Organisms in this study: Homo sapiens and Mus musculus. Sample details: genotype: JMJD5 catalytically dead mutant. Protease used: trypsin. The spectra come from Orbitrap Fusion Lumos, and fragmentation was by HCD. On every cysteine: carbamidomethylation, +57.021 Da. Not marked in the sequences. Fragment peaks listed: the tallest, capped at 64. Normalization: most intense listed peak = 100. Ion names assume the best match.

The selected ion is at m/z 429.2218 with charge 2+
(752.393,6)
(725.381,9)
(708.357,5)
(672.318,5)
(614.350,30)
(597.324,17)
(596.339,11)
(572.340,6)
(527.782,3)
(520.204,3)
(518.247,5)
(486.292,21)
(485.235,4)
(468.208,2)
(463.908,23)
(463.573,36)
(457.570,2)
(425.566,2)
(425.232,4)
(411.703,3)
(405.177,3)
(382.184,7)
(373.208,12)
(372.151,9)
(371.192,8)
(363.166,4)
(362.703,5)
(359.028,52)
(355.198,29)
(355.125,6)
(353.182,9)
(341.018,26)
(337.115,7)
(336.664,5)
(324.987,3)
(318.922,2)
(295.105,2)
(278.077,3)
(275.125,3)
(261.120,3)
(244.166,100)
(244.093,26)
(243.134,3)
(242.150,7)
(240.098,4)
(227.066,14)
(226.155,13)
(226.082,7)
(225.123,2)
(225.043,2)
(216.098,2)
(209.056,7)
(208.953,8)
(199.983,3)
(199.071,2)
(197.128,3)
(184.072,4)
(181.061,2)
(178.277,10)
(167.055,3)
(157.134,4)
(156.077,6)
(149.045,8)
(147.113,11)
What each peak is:
y1 147.113
a2 216.098
internal LE-18 225.123
b2-18 226.082
y2-18 226.155
b2-17 227.066
internal QL 242.150
internal LE 243.134
b2 244.093
y2 244.166
internal QLE-18 353.182
b3-17 355.125
y3-18 355.198
y6-18^2+ 362.703
internal QLE 371.192
b3 372.151
y3 373.208
b4-17 468.208
b4 485.235
y4 486.292
y5-18 596.339
y5-17 597.324
y5 614.350
y6-17 725.381
Possible identities:
#1 DQQLEPK: almost certain, 99%
Elemental formula: C36H60N10O14
Theoretical neutral mass: 856.4290 Da
Matched intensity: 55%
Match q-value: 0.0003
Species: Homo sapiens
Neutral mass: 856.429 Da